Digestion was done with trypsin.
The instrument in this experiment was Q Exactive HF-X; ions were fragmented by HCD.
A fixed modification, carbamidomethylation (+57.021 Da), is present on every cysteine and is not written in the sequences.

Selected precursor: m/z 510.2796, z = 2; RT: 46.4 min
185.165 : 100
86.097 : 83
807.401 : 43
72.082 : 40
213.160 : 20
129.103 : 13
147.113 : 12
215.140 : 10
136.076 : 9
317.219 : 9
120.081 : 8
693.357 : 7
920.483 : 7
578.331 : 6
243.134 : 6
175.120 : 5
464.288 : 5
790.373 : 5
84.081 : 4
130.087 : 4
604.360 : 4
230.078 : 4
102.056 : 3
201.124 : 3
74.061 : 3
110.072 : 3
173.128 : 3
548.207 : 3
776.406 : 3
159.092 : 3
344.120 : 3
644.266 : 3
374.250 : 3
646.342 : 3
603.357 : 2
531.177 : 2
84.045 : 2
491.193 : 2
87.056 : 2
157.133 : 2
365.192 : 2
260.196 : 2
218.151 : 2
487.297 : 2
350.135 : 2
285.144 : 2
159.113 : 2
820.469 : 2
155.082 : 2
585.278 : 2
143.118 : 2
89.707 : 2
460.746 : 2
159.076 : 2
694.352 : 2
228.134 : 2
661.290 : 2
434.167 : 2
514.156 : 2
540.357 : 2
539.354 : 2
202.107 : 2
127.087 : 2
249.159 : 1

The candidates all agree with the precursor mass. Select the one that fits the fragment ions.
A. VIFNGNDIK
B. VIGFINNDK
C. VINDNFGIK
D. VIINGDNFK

C
Ion matches (b and y): 6 for A, 5 for B, 10 for C and 5 for D.

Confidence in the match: very high
Fragment assignments:
147.113 → y1
260.196 → y2
317.219 → y3
464.288 → y4
578.331 → y5
693.357 → y6
807.401 → y7
920.483 → y8
460.746 → y8 2+
213.160 → b2
129.103 → y1-H2O
130.087 → y1-NH3
790.373 → y7-NH3
185.165 → a2
228.134 → internal-IN
230.078 → internal-ND
344.120 → internal-NDN
434.167 → internal-DNFG
491.193 → internal-NDNF
72.082 → Imm-V
84.081 → Imm-K-NH3
86.097 → Imm-L/I
87.056 → Imm-N
120.081 → Imm-F